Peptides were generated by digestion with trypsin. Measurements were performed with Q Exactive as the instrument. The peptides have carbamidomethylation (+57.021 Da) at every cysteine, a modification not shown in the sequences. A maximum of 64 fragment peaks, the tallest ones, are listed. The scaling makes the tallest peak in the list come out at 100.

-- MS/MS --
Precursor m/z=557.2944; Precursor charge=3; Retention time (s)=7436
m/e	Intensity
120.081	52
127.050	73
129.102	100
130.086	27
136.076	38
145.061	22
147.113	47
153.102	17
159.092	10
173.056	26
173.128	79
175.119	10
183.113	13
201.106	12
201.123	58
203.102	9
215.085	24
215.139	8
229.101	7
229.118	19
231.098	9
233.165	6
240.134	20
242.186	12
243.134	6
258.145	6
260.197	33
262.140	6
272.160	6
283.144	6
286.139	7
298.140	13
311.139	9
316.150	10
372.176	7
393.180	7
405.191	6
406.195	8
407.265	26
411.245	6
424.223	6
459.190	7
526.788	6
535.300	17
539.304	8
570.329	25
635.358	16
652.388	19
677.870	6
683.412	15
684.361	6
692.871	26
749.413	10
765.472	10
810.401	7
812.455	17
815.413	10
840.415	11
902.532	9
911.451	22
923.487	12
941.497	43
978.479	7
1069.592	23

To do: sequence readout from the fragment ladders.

Charge 3+ and m/z 557.2944 put the neutral mass of the precursor at 1668.861 Da.

y ladder from the C-terminus, baseline water + proton = 19.018:
y1 147.113: +128.095 = K
y2 260.197: +113.084 = L/I
y3 407.265: +147.068 = F
y4 570.329: +163.064 = Y
y5 683.412: +113.083 = L/I
y6 812.455: +129.043 = E
y7 941.497: +129.042 = E
y8 1069.592: +128.095 = K
Last y -> MH+ (whole peptide): 600.28 = unidentified residues

Start at 1.007 (a proton) and follow the b series from the N-terminus:
b2 173.056: +172.049 = a gap that may be D + G (this step gives no order)
b3 286.139: +113.083 = L/I

Across the two ladders, b 286.139 to the complement of y 1069.592: 315.14 = unidentified residues

Partial sequence: [172.049]L[315.14]KEELYFLK. Mass does not tell L from I, so L stands for either.

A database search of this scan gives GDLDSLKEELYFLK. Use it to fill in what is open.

Gap 172.049 -> GD (172.048)
Gap 315.14 -> DSL (315.143)
Calculated mass 1668.861 Da; observed 1668.861 Da.

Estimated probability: 99%
Peak labels: 120.081: immonium F; 129.102: y1-H2O; 130.086: y1-NH3; 136.076: immonium Y; 145.061: a2; 147.113: y1; 173.056: b2; 173.128: internal SL-CO; 183.113: internal SL-H2O; 201.123: internal SL; 215.139: internal EL-CO; 229.118: internal DL; 242.186: y2-H2O; 243.134: internal EL; 258.145: a3; 260.197: y2; 283.144: internal YF-CO; 286.139: b3; 298.140: internal LDS-H2O; 311.139: internal YF; 316.150: internal LDS; 372.176: internal EEL; 406.195: internal ELY; 407.265: y3; 424.223: internal LYF; 526.788: y8-NH3++; 535.300: y8++; 570.329: y4; 635.358: y10++; 683.412: y5; 684.361: y11-NH3++; 692.871: y11++; 749.413: y12++; 812.455: y6; 840.415: b8-H2O; 923.487: y7-H2O; 941.497: y7; 1069.592: y8